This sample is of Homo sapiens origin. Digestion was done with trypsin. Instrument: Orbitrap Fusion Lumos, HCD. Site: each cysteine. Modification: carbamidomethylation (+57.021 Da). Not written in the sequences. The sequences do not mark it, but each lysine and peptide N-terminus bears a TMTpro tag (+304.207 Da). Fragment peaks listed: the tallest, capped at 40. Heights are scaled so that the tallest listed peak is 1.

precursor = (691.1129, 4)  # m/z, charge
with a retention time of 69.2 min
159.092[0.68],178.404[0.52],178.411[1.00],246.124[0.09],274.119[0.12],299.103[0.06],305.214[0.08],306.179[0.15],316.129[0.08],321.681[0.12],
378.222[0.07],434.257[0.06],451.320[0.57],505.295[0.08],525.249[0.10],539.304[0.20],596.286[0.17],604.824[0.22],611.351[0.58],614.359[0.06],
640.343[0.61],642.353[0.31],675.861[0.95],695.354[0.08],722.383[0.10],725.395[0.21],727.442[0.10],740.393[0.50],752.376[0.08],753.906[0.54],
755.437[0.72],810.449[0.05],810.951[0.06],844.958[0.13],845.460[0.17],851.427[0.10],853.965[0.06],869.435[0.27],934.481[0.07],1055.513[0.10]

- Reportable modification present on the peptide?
  No modification to report.

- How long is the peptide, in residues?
  It has 20 residues.

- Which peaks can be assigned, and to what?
  451.320: y1 +K, 611.351: y2 +C, 306.179: y2^2+, 740.393: y3 +E, 869.435: y4 +E, 1055.513: y5 +W, 434.257: b1 +E, 505.295: b2 +A, 642.353: b3 +H, 321.681: b3^2+, 755.437: b4 +L, 378.222: b4^2+, 539.304: b8^2+, 604.824: b9^2+ +M, 640.343: b10^2+ +A, 675.861: b11^2+ +A, 725.395: b12^2+ +V, 753.906: b13^2+ +G, 810.449: b14^2+ +L, 853.965: b15^2+ +S, 722.383: y3-H2O, 851.427: y4-H2O, 844.958: b15-H2O^2+, 614.359: a3, 727.442: a4, 246.124: internal SW-CO, 274.119: internal SW, 316.129: internal WE, 525.249: internal PPGAMA, 159.092: immonium W, 305.214: tag ion, 810.951: b14^2+ 13C, 845.460: b15-H2O^2+ 13C

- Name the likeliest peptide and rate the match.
  EAHLPPGAMAAVGLSWEECK
Confidence in the match: 0.99

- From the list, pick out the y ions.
  y1, y2, y3, y4 and y5.

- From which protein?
  Fatty acid synthase (FASN, P49327), residues 612 to 631.